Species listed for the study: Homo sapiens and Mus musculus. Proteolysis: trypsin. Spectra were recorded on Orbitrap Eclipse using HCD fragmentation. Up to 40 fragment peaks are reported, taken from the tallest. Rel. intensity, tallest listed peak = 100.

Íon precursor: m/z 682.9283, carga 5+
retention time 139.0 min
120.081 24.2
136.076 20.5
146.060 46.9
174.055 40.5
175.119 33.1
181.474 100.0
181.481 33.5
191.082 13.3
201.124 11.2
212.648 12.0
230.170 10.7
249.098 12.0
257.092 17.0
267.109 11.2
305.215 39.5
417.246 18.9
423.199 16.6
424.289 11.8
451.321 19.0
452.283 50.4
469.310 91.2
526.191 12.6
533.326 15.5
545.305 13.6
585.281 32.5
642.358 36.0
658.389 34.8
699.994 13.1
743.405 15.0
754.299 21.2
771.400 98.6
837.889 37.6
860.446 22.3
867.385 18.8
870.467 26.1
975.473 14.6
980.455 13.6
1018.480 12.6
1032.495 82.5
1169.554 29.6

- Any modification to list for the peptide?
  Yes, list a TMTpro tag on the N-terminus and oxidation to kynurenine on W2.

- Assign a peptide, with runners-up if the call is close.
  [TMTpro]-FW[Trp->Kynurenin]EVISDEHGIDPTGSYHGDSDLQLER [very likely, 90%]

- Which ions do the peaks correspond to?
  immonium F at 120.081 | immonium Y at 136.076 | y1 at 175.119 | int. IS at 201.124 | int. EH-H2O at 249.098 | int. EH at 267.109 | whole tag at 305.215 | y3 at 417.246 | int. HGID at 423.199 | a1 at 424.289 | b1 at 452.283 | y4 at 545.305 | y10^2+ at 585.281 | b2 at 642.358 | y5 at 658.389 | a3 at 743.405 | b3 at 771.400 | y15^2+ at 837.889 | y7 at 860.446 | b4 at 870.467 | y8 at 975.473 | y18^2+ at 980.455 | y9 at 1032.495 | y10 at 1169.554

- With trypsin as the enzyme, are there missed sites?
  None present.

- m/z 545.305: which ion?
  You are looking at y4 at m/z 545.305, which corresponds to the last 4 residues (QLER), charge 1+.

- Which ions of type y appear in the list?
  y1, y3, y4, y5, y7, y8, y9, y10, y15 and y18.

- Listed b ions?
  b1, b2, b3 and b4.